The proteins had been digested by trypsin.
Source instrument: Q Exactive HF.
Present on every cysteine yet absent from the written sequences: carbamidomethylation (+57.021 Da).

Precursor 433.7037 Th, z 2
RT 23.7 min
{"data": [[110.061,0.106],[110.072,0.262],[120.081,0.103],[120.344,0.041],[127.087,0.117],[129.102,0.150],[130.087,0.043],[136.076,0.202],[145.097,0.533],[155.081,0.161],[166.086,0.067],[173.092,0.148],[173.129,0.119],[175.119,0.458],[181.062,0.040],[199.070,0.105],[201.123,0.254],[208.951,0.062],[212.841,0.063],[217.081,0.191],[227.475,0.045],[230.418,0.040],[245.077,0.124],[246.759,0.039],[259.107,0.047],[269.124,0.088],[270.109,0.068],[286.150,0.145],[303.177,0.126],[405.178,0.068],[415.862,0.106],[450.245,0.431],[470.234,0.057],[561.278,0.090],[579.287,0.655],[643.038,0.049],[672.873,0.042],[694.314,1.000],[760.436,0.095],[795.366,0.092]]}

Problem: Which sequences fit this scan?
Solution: ATDEFQR (high)

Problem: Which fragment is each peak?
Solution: Imm-F (120.081), a2 (145.097), b2-H2O (155.081), b2 (173.092), y1 (175.119), internal TD-H2O (199.070), internal TD (217.081), internal DE (245.077), b3-H2O (270.109), y2-NH3 (286.150), y2 (303.177), internal EFQ (405.178), y3 (450.245), y4-H2O (561.278), y4 (579.287), y5 (694.314), y6 (795.366)

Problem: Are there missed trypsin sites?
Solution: No site was missed.